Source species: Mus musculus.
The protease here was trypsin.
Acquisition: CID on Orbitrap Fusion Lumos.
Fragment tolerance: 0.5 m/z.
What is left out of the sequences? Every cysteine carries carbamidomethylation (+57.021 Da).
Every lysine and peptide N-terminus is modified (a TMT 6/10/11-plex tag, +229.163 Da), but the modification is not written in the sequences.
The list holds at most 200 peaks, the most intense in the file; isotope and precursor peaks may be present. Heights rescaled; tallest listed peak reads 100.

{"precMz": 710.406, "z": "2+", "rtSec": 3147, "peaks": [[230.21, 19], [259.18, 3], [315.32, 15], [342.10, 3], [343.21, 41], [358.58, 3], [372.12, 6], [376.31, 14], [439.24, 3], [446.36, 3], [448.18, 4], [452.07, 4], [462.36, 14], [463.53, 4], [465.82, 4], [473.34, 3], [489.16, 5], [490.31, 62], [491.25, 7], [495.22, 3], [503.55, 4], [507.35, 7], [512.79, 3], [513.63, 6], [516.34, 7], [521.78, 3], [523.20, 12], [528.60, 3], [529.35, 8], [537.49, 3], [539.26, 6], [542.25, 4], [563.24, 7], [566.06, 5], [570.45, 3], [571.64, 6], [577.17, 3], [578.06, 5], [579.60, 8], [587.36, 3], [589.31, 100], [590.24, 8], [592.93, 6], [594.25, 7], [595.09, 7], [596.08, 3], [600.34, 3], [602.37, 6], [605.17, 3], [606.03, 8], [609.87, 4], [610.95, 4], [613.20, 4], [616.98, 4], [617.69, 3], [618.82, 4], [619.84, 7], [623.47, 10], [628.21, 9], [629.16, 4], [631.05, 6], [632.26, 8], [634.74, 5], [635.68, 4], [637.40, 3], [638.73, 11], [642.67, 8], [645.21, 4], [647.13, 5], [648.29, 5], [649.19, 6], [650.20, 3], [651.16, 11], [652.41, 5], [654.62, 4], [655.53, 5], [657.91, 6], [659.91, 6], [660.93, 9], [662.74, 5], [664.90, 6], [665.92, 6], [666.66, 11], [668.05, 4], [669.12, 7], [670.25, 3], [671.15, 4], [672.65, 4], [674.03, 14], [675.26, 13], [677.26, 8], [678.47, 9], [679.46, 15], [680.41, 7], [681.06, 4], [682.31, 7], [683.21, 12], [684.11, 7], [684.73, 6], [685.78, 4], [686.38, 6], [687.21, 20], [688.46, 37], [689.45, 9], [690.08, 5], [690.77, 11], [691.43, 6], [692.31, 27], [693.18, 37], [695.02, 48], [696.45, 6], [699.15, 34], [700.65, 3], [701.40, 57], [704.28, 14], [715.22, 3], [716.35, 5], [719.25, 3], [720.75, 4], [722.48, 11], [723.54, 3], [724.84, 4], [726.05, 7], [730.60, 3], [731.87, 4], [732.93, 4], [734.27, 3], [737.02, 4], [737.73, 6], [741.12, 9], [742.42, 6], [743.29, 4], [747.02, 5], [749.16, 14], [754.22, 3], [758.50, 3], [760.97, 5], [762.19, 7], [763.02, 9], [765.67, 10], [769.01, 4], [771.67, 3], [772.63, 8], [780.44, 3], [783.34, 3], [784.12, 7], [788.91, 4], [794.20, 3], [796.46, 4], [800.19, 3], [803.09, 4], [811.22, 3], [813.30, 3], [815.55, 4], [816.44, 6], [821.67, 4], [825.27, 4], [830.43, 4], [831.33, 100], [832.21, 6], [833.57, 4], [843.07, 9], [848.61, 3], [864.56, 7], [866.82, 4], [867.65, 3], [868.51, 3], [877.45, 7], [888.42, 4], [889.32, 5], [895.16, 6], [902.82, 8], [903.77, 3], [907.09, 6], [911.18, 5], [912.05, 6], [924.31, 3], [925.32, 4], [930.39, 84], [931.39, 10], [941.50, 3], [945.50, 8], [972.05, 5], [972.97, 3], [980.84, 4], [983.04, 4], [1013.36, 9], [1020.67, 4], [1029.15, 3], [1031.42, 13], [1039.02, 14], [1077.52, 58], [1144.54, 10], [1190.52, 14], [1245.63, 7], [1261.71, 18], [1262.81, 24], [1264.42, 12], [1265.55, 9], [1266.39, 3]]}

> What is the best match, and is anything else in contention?
LFPEDVTLTR - 0.99

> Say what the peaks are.
589.31 -> y5 | 704.28 -> y6 +D | 930.39 -> y8 +PE | 1077.52 -> y9 +F | 343.21 -> b1 +L | 587.36 -> b3 +FP | 716.35 -> b4 +E | 831.33 -> b5 +D | 1031.42 -> b7 +VT | 1144.54 -> b8 +L | 1245.63 -> b9 +T | 686.38 -> y6-H2O | 315.32 -> a1 | 462.36 -> a2 | 688.46 -> a4 | 490.31 -> b2 or y4 | 701.40 -> p-H2O^2 | 590.24 -> y5 13C | 832.21 -> b5 13C | 931.39 -> y8 13C

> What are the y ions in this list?
y5, y6, y8 and y9.